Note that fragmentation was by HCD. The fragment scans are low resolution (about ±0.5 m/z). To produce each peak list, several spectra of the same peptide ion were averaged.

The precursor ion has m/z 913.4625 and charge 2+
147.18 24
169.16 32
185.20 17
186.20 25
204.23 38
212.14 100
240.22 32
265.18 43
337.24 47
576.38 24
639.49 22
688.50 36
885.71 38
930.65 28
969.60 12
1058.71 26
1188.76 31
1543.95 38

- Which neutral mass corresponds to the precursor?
  From (m/z − 1.00728) × 2 we get 1824.910 Da.

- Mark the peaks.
  147.18 [y1], 186.20 [y2-H2O], 204.23 [y2], 212.14 [b2], 265.18 [b3-H2O], 337.24 [b4-NH3], 639.49 [b7], 688.50 [y6], 930.65 [y8], 1058.71 [y9], 1543.95 [y14]

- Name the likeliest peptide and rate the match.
  NPAAADVEQLELELEGK, 0.99

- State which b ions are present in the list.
  b2 and b7.

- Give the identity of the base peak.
  The ion b2 gives the peak at m/z 212.14; it corresponds to the first 2 residues (NP), charge 1+.

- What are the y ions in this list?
  y1, y2, y6, y8, y9 and y14.

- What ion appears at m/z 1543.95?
  m/z 1543.95 = y14; the last 14 residues (AADVEQLELELEGK), charge 1+.